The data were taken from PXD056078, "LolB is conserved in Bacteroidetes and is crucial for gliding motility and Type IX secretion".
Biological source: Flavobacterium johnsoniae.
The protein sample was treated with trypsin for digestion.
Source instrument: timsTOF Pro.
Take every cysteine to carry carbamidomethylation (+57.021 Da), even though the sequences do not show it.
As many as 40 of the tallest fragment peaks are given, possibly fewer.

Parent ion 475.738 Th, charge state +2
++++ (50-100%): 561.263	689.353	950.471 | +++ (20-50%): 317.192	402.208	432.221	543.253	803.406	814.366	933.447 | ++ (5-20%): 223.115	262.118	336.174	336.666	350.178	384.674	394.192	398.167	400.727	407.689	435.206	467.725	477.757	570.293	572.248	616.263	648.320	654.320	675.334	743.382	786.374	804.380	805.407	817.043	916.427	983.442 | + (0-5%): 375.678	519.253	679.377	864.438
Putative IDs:
1) FNKEDAAR	firm, 99%
Modifications: none
Molecular formula: C40H63N13O14
Protein match: Carboxypeptidase regulatory-like domain-containing protein (SAMN05444388_104406, A0A1M5N398)
Protein positions: 267-274
Neutral mass: 949.461 Da
Residues the ladder does not order: A6-R8
Peak annotations:
ion	m/z
b2	262.118
y3	317.192
y6-H2O++	336.174
y6-NH3++	336.666
y7++	402.208
y4	432.221
b4	519.253
y5-H2O	543.253
y5	561.263
b5-H2O	616.263
y6	689.353
y7-NH3	786.374
y7	803.406
p	950.471